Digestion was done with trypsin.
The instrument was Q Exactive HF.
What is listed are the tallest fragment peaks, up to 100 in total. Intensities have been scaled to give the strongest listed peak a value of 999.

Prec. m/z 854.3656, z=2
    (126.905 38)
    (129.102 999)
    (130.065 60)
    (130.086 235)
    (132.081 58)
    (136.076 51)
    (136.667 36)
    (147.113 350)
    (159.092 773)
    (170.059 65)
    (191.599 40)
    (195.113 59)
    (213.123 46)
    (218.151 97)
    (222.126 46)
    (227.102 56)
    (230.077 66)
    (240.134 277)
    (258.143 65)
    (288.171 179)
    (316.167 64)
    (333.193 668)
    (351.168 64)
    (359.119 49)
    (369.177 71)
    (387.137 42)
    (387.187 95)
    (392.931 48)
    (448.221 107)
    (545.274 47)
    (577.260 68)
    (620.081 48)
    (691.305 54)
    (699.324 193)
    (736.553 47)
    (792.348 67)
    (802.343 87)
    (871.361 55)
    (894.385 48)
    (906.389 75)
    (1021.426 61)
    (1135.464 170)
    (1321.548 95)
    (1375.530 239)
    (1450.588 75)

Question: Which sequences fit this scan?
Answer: KEEWNDNTNEDWK (99%)

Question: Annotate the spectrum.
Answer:
* 129.102 = y1-H2O+
* 130.086 = y1-NH3+
* 147.113 = y1+
* 159.092 = imm. W
* 230.077 = internal ND
* 240.134 = b2-H2O+
* 258.143 = b2+
* 316.167 = y2-NH3+
* 333.193 = y2+
* 359.119 = internal NED
* 369.177 = b3-H2O+
* 387.187 = b3+
* 448.221 = y3+
* 577.260 = y4+
* 691.305 = y5+
* 792.348 = y6+
* 802.343 = b6+
* 906.389 = y7+
* 1021.426 = y8+
* 1135.464 = y9+
* 1321.548 = y10+
* 1375.530 = b11+
* 1450.588 = y11+

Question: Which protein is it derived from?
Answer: Small ribosomal subunit protein uS2 (RPS2, Q8IJD4), residues 243 to 255.